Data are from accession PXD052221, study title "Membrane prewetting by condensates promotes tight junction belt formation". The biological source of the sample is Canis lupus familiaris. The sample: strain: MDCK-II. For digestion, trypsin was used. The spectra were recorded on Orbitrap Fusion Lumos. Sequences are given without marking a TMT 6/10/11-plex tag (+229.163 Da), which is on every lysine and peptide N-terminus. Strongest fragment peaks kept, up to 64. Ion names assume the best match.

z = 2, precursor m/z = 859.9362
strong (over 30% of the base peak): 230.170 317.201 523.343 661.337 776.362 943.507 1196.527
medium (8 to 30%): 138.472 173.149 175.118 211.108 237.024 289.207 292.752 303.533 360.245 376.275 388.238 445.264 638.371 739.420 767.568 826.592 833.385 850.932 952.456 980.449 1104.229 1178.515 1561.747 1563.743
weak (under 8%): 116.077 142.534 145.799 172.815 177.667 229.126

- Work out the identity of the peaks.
  * 376.28 = y1
* 523.34 = y2
* 638.37 = y3
* 739.42 = y4
* 943.51 = y6
* 317.20 = b1
* 388.24 = b2
* 445.26 = b3
* 661.34 = b5
* 776.36 = b6
* 833.39 = b7
* 980.45 = b8
* 1196.53 = b10
* 1178.52 = b10-H2O
* 289.21 = a1
* 360.25 = a2
* 952.46 = a8
* 850.93 = p-H2O++
* 230.17 = whole tag

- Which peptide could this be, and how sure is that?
  SAGTDDGFTDFK
Confidence in the match: 99%
Also possible: none

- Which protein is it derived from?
  Synergin gamma (SYNRG, A0A8C0Q871), residues 636 to 647.